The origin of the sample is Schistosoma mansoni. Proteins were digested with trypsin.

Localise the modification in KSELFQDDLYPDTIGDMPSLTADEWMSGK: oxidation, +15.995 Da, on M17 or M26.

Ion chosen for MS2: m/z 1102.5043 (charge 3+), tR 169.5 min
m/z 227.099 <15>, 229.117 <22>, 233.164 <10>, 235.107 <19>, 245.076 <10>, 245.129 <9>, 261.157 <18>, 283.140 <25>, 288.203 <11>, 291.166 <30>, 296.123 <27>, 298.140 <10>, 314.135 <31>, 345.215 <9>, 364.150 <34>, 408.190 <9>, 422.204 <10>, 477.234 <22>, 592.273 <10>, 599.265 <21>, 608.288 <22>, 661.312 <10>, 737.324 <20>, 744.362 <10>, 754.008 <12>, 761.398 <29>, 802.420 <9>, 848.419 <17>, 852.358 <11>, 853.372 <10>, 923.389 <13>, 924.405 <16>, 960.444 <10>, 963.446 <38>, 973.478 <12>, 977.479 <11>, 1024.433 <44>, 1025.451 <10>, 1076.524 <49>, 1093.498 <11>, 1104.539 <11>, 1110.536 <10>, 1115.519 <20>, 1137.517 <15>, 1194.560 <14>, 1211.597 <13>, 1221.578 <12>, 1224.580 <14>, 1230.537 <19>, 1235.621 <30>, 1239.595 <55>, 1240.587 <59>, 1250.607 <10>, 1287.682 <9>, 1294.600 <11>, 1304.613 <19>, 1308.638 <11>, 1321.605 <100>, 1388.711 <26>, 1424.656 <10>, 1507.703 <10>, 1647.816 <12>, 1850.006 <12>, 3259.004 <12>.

y5 at 608.288, y9 at 1024.433 and y12 at 1321.605 can be matched with the modification on M17, but not with it on M26. The modification is assigned to M17: KSELFQDDLYPDTIGDM[Oxidation]PSLTADEWMSGK.

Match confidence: confident
Labelled peaks:
| m/z | ion |
|---|---|
| 291.17 | y3 |
| 422.20 | y4 |
| 608.29 | y5 |
| 737.32 | y6 |
| 852.36 | y7 |
| 923.39 | y8 |
| 1024.43 | y9 |
| 1137.52 | y10 |
| 1224.58 | y11 |
| 1321.61 | y12 |
| 661.31 | y12 2+ |
| 848.42 | b7 |
| 963.45 | b8 |
| 1076.52 | b9 |
| 1239.60 | b10 |
| 1025.45 | y19-NH3 2+ |
| 1221.58 | b10-H2O |
| 1647.82 | b14-H2O |
| 1211.60 | a10 |
| 296.12 | int. PDT-H2O |
| 314.14 | int. PDT |
| 477.23 | int. SELF |
| 599.27 | int. PDTIGD |